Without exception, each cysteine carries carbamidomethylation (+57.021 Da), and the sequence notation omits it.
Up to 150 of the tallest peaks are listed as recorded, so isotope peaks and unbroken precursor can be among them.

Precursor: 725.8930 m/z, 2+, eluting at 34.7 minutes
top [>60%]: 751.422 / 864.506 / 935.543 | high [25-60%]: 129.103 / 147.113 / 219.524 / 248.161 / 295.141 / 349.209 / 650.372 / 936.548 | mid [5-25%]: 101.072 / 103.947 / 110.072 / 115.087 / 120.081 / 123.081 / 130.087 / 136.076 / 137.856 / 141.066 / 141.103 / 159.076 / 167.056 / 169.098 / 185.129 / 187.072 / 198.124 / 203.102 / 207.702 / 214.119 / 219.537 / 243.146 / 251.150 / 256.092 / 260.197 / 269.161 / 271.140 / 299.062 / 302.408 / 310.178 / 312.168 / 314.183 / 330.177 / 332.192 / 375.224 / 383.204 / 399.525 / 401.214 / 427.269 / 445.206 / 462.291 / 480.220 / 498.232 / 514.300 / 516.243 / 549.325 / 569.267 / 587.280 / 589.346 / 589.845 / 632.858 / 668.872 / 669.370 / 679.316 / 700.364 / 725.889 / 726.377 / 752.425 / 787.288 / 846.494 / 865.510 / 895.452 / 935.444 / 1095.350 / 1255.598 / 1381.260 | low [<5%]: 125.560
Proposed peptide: ADSK[GG]AITTSLTTK (high, 99%)
PTMs: a diglycine remnant of ubiquitin on K4
Chemical formula: C60H107N17O24
Theoretical neutral mass: 1449.7675 Da
Mass error: +2.7 ppm
Share of listed intensity explained: 62%
Source protein: UDP-glucose:glycoprotein glucosyltransferase 1 (UGGT1, Q9NYU2)
Residues whose order the peaks leave open: A1-D2
Peak annotations:
147.113: y1
248.161: y2
349.209: y3
462.291: y4
549.325: y5
650.372: y6
751.422: y7
864.506: y8
935.543: y9
589.346: y10++
632.858: y11++
187.072: b2
516.243: b4
587.280: b5
700.364: b6
401.214: b7++
129.103: y1-H2O
130.087: y1-NH3
846.494: y8-H2O
256.092: b3-H2O
498.232: b4-H2O
569.267: b5-H2O
159.076: a2
725.889: parent++
185.129: internal AI
203.102: internal TT
312.168: internal SK[GG]-H2O
314.183: internal K[GG]A
330.177: internal SK[GG]
427.269: internal K[GG]AI
445.206: internal DSK[GG]
514.300: internal SK[GG]AI
589.845: y10++ isotope
752.425: y7 isotope
865.510: y8 isotope
936.548: y9 isotope

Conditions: Material from Homo sapiens was analysed. Conditions of this sample: strain: U2OS; material: cells; treatment: MG132 (proteasome inhibitor); dose: 10 µM; time: 4 h; medium: DMEM with 10% fetal bovine serum; extract: diGly (K-ε-GG) antibody enrichment; fraction: pool P1. The protease used was trypsin. Measured on Q Exactive (HCD).